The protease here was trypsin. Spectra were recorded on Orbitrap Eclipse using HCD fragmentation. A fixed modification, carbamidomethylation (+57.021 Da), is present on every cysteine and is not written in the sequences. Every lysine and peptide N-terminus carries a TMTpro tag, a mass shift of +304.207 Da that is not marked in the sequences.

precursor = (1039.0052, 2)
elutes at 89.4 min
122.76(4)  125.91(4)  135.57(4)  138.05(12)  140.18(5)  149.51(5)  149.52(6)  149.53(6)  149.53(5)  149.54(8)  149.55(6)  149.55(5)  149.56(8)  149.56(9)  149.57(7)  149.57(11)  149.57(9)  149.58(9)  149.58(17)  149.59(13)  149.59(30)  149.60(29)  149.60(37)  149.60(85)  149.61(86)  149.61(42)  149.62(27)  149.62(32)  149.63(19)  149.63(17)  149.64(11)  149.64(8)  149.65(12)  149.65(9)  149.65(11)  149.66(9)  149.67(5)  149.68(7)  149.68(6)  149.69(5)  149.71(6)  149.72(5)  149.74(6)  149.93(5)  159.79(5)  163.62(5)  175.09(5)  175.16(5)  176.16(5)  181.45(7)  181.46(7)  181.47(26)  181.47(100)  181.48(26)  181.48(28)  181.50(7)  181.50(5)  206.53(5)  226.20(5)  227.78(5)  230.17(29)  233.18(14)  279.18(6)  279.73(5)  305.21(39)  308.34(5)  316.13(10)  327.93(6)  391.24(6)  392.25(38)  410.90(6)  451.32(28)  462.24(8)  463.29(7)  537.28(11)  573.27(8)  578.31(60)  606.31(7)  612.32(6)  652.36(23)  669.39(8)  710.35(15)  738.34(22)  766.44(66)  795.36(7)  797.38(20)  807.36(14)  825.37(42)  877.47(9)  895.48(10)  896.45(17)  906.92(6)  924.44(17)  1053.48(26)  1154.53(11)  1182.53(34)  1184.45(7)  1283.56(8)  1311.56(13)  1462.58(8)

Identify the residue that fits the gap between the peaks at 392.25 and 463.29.
The separation is 71.04, consistent with alanine (A) at residue mass 71.04.

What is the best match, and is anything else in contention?
  SADCSVEEEPW(diox)K 90%

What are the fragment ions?
y3 = 766.44, b3 = 578.31, b5 = 825.37, cleaved tag = 305.21, b1 = 392.25, b8 = 1182.53, y1 = 451.32, b7 = 1053.48, y2-NH3 = 652.36, b4 = 738.34, a5 = 797.38, b6 = 924.44, a6 = 896.45, a4 = 710.35, b5-H2O = 807.36, b9 = 1311.56, a8 = 1154.53, y4 = 895.48, y4-H2O = 877.47, y2 = 669.39, b2 = 463.29

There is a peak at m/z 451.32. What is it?
Ion: y1. m/z: 451.32. Corresponds to the last residue (K), charge 1+.

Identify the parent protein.
Excitatory amino acid transporter 2 (SLC1A2, P43004, Homo sapiens), residues 560 to 571; number of other genes with the same peptide: 1.